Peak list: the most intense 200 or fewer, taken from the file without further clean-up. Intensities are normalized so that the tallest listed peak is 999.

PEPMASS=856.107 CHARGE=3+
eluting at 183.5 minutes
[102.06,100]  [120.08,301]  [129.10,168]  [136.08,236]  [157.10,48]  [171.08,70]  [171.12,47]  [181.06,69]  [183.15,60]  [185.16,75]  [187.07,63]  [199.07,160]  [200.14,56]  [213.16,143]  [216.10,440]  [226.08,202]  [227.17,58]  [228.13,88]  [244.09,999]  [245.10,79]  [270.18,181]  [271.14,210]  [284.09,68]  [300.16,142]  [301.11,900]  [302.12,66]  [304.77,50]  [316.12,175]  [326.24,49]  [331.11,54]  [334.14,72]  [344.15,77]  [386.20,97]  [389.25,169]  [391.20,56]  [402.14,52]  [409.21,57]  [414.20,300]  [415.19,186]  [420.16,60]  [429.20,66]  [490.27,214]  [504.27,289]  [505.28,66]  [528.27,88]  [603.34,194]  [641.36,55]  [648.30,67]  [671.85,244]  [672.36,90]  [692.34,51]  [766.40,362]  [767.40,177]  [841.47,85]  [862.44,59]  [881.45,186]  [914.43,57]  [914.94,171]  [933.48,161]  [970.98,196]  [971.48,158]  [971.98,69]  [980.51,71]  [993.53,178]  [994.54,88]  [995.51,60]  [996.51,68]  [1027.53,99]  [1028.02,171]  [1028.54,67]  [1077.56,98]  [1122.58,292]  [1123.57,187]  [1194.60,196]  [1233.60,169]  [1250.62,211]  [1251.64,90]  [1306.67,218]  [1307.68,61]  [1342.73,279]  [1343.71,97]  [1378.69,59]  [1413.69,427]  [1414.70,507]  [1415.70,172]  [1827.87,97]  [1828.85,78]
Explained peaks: y3 389.25 | y4 504.27 | y5 603.34 | y6 766.40 | y8 993.53 | y9 1122.58 | y10 1250.62 | y11 1413.69 | y15 1827.87 | y15^2 914.43 | y16^2 970.98 | y17^2 1027.53 | b2 244.09 | b3 301.11 | b4 414.20 | y1-H2O 129.10 | y10-NH3 1233.60 | b2-H2O 226.08 | b3-NH3 284.09 | a2 216.10 | a4 386.20 | int. LV-CO 185.16 | int. EG 187.07 | int. NI-CO 200.14 | int. LV 213.16 | int. LL 227.17 | int. NI 228.13 | int. LVL 326.24 | int. DEV 344.15 | int. VYQ 391.20 | int. LADE 429.20 | immonium E 102.06 | immonium Y 136.08 | b2 iso1 245.10 | b3 iso1 302.12 | y4 iso1 505.28 | y6 iso1 767.40 | y16^2 iso1 971.48 | y16^2 iso2 971.98 | y8 iso1 994.54 | y11 iso1 1414.70 | y11 iso2 1415.70
Interpretation: NEGLVLLADEVYQENIYVDNKK [99%]
Explained intensity: 61%; Bond coverage: 14 of 21; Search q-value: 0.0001; Neutral mass: 2565.299 Da

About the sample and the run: Enzymatic digestion was performed using trypsin. Data were collected on Q Exactive.